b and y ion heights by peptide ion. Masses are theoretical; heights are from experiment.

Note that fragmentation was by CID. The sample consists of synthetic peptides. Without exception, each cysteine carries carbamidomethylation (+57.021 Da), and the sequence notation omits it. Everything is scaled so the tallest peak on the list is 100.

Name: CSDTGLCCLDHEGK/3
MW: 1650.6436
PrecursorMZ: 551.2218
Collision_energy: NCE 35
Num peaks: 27
204.13 5 y2
235.62 3 y4^2
248.07 7 b2
293.14 2 y5^2
333.18 4 y3
349.68 1 y6^2
363.10 5 b3
429.69 7 y7^2
464.14 5 b4
470.24 6 y4
509.71 23 y8^2
521.17 11 b5
566.25 7 y9^2
585.26 9 y5
594.76 30 y10^2
634.25 7 b6
645.28 35 y11^2
660.24 21 b11^2
698.35 7 y6
702.80 100 y12^2
724.77 12 b12^2
746.31 37 y13^2
753.28 4 b13^2
794.28 1 b7
858.38 9 y7
954.31 3 b8
1018.41 3 y8

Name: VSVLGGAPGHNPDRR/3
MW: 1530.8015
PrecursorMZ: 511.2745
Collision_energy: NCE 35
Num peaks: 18
166.11 2 y2^2
187.11 4 b2
272.15 1 y4^2
286.18 9 b3
331.22 3 y2
399.26 14 b4
426.22 1 y7^2
438.24 4 b10^2
456.28 4 b5
474.74 6 y8^2
495.26 3 b11^2
538.77 22 y10^2
567.28 100 y11^2
584.34 2 b7
623.82 82 y12^2
673.36 39 y13^2
681.39 15 b8
716.87 9 y14^2

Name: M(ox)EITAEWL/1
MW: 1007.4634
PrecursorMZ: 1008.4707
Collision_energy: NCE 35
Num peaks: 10
318.18 2 y2
390.17 12 b3
491.22 9 b4
518.26 2 y4
562.25 9 b5
619.31 14 y5
691.30 59 b6
732.39 8 y6
861.44 2 y7
877.38 100 b7

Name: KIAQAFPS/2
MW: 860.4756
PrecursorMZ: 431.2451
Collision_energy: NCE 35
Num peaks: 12
203.10 59 y2
242.19 1 b2
313.22 4 b3
330.20 2 b6^2
350.17 11 y3
378.72 15 b7^2
421.21 4 y4
441.28 4 b4
512.32 13 b5
549.27 5 y5
620.30 2 y6
659.39 100 b6